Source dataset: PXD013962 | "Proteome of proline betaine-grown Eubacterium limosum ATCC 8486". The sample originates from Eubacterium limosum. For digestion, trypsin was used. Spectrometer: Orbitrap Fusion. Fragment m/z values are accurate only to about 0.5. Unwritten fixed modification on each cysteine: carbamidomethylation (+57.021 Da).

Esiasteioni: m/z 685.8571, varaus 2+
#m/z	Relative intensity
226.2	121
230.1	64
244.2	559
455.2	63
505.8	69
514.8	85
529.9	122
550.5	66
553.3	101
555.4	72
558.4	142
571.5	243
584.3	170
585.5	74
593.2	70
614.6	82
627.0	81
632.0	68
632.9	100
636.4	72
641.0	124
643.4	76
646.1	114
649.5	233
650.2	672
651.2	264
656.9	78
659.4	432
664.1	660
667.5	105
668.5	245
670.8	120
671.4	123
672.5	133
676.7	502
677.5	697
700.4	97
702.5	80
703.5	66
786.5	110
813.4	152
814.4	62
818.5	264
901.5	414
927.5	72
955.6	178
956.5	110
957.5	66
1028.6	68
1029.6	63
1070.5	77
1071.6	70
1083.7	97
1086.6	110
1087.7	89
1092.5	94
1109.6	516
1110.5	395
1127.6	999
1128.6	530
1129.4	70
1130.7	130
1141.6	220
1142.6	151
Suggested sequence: TQADHFINTVPK
Conf.: 99%
Elemental formula: C61H95N17O19
Calculated mass: 1369.6990 Da
Intensity explained: 47%
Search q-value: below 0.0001
Protein match: GH25 family lysozyme (B2M23_15480, A0AAC9QWC0)
Position in protein: 112-123
Observed mass: 1369.700 Da
Residues the ladder does not order: T1-Q2, P11-K12
Assignments: b(10) 1127.6; y(2) 244.2; b(10) isotope 1128.6; b(10)-H2O 1109.6; precursor-H2O^2+ 676.7; b(10)-H2O isotope 1110.5; y(7) 818.5; y(10)^2+ 571.5; y(10) 1141.6; y(8) 955.6; b(7) 813.4; y(10) isotope 1142.6; y(5) 558.4; y(6) 671.4; y(2)-H2O 226.2; y(8) isotope 956.5; b(5) 553.3; b(6) 700.4; b(9)^2+ 514.8; y(9) 1070.5; b(8) 927.5; b(9) 1028.6; b(2) 230.1; b(7) isotope 814.4